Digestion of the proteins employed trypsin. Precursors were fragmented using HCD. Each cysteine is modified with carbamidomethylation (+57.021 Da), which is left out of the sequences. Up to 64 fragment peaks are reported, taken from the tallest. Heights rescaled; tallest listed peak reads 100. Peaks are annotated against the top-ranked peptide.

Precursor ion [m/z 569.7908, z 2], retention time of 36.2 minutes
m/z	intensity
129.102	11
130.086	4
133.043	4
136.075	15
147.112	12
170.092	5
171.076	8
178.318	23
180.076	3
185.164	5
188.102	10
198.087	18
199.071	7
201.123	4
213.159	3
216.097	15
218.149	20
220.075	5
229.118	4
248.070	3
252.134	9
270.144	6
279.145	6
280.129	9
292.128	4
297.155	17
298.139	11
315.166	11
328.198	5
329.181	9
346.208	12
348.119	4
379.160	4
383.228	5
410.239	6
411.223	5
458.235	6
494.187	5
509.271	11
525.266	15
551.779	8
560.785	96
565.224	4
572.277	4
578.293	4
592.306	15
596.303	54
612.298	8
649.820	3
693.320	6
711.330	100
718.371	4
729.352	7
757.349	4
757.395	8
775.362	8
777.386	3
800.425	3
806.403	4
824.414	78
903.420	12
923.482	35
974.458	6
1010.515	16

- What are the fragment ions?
  y1 +K 147.11, y2 +A 218.15, y3 +Q 346.21, y4 +Y 509.27, y5 +S 596.30, y6 +D 711.33, y7 +L 824.41, y8 +V 923.48, y9 +S 1010.52, b2 +QS 216.10, b3 +V 315.17, y1-18 129.10, y1-17 130.09, y2-17 201.12, y3-18 328.20, y3-17 329.18, y5-18 578.29, y6-18 693.32, y7-18 806.40, b2-18 198.09, b2-17 199.07, b3-18 297.16, b3-17 298.14, b4-18 410.24, b4-17 411.22, b5-18 525.27, b6-18 612.30, b7-18 775.36, b8-18 903.42, b9-18 974.46, a2 188.10, precursor-18^2 560.79, internal VL-28 185.16, internal VL 213.16, internal LD 229.12, internal YQ 292.13, internal SYQ 379.16, internal DSYQ 494.19, immonium Y 136.08

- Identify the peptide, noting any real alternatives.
  QSVLDSYQAK (confident)

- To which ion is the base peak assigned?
  The ion observed at m/z 711.330 is y6. It represents the last 6 residues (DSYQAK), charge 1+.

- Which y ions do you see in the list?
  y1, y2, y3, y4, y5, y6, y7, y8 and y9.

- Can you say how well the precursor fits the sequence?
  The calculated m/z comes out at 569.7906, for an error of +0.4 ppm.

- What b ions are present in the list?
  b2 and b3.